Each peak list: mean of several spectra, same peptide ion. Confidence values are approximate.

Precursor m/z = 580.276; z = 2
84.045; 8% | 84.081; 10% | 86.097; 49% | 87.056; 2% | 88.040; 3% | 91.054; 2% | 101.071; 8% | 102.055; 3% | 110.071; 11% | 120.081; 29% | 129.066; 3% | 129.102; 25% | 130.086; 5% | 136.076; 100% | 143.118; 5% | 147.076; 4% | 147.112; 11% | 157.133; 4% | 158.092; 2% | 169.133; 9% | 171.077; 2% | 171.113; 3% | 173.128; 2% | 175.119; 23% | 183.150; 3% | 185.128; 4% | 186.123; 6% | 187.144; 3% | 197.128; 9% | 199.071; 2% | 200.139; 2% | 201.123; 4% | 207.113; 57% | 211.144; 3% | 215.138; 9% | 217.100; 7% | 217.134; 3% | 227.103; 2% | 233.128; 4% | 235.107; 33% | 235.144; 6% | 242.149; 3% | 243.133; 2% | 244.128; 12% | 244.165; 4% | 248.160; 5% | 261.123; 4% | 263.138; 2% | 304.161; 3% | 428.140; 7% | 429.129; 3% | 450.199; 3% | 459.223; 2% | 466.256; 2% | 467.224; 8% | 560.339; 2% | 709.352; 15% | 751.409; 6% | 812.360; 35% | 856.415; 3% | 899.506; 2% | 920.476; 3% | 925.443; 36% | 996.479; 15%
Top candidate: YALCELYER
ID confidence: 0.99
Calculated monoisotopic mass: 1158.5379 Da
Matched intensity: 64%
Bonds covered: 7 of 8
Organism: Escherichia coli
Interpreted peaks: 175.119 -> y(1), 304.161 -> y(2), 467.224 -> y(3), 709.352 -> y(5), 812.360 -> y(6), 925.443 -> y(7), 996.479 -> y(8), 235.107 -> b(2), 158.092 -> y(1)-NH3, 450.199 -> y(3)-NH3, 217.100 -> b(2)-H2O, 207.113 -> a(2), 157.133 -> internal AL-CO, 185.128 -> internal AL, 215.138 -> internal EL-CO, 243.133 -> internal EL, 459.223 -> internal LCEL, 84.045 -> imm. E-H2O, 86.097 -> imm. L/I, 102.055 -> imm. E, 136.076 -> imm. Y

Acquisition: In terms of species, the sample is from Escherichia coli. Tandem mass spectra were obtained by HCD.